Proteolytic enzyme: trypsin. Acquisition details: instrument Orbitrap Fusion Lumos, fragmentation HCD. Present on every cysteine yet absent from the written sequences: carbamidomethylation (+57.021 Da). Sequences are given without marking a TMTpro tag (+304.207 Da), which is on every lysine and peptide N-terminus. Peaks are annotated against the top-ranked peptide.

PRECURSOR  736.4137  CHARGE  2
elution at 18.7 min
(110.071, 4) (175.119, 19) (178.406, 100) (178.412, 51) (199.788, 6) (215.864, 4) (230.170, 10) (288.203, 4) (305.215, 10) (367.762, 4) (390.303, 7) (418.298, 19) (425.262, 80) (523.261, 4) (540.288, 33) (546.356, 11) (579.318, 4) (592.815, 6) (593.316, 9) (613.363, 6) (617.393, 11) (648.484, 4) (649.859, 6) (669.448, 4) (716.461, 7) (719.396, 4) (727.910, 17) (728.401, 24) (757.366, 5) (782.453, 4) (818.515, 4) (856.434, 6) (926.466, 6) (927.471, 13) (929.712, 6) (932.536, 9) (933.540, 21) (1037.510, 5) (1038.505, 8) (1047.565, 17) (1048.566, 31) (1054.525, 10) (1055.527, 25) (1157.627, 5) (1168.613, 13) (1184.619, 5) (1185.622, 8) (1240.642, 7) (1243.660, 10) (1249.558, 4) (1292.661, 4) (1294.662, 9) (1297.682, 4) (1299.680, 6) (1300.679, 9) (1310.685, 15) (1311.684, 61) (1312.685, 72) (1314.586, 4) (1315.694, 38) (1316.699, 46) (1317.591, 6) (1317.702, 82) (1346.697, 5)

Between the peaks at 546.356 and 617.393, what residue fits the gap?
Difference 71.037, in line with alanine (A) (residue mass 71.037).

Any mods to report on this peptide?
No modifications to list.

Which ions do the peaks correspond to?
- 425.262: y3
- 540.288: y4
- 175.119: y1
- 418.298: b1
- 1047.565: b7
- 617.393: b3
- 546.356: b2
- 1054.525: y9
- 305.215: cleaved tag
- 932.536: b6
- 716.461: b4
- 390.303: a1
- 926.466: y8
- 592.815: b8^2
- 1184.619: b8
- 288.203: y2
- 523.261: y4-NH3
- 110.071: imm H

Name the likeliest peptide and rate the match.
LQAVTDDHIR (near certain, 99%)

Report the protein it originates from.
Flavin reductase (NADPH) (BLVRB, P30043), residues 125 to 134.

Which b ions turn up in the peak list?
b1, b2, b3, b4, b6, b7 and b8.